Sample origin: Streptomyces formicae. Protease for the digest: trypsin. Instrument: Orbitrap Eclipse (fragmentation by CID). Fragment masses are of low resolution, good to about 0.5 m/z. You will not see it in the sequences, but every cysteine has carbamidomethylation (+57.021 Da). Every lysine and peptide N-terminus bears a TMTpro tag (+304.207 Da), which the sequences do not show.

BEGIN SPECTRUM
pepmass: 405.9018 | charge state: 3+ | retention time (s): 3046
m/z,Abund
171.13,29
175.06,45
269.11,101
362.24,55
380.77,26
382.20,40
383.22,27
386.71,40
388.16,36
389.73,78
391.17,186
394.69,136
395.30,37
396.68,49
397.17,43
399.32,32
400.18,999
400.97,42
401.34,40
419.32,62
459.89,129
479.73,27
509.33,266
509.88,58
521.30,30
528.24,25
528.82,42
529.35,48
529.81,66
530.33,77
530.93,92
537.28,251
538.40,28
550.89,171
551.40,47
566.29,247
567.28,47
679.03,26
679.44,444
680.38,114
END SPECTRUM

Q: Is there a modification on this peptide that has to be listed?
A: Modifications to report: none.

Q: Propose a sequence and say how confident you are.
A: NFLHPQR - 0.99

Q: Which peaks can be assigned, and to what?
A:
175.06	y1
269.11	y4^2
382.20	y3-H2O
391.17	a1
399.32	y6^2
400.18	y3
419.32	b1
521.30	b6^2
537.28	y4
566.29	b2
567.28	b2 13C
679.44	b3
680.38	b3 13C

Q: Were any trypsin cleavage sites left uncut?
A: No, none.

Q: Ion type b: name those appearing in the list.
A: b1, b2, b3 and b6.

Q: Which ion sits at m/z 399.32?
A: At m/z 399.32 the ion is y6^2, which denotes the last 6 residues (FLHPQR), charge 2+.

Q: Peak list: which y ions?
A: y1, y3, y4 and y6.